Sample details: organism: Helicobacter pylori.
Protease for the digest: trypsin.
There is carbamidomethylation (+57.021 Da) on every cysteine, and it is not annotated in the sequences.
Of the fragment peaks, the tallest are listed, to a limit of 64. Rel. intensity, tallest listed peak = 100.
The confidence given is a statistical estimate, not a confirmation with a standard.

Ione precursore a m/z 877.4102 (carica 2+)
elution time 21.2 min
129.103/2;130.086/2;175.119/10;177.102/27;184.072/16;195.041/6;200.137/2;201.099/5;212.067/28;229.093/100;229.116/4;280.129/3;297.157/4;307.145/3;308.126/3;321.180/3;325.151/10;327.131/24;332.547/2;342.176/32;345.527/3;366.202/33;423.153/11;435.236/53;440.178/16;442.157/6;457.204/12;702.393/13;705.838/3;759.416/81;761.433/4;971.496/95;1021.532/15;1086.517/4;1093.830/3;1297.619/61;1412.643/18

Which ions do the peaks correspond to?
* 175.119 = y1+
* 201.099 = a2+
* 212.067 = b2-NH3+
* 229.093 = b2+
* 229.116 = internal-ID
* 325.151 = b3-NH3+
* 327.131 = internal-DPN
* 342.176 = b3+
* 435.236 = y3+
* 440.178 = b4-NH3+
* 442.157 = internal-DPND
* 457.204 = b4+
* 702.393 = y6+
* 759.416 = y7+
* 971.496 = y9+
* 1086.517 = y10+
* 1297.619 = y12+
* 1412.643 = y13+

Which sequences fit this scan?
NNIDPNDPN[Deamidated]GPGLPYR [0.99]

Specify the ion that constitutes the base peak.
Ion b2+ is the peak at m/z 229.093: the first 2 residues (NN), charge 1+.

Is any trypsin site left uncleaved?
Zero.

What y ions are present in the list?
y1, y3, y6, y7, y9, y10, y12 and y13.

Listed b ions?
b2, b3 and b4.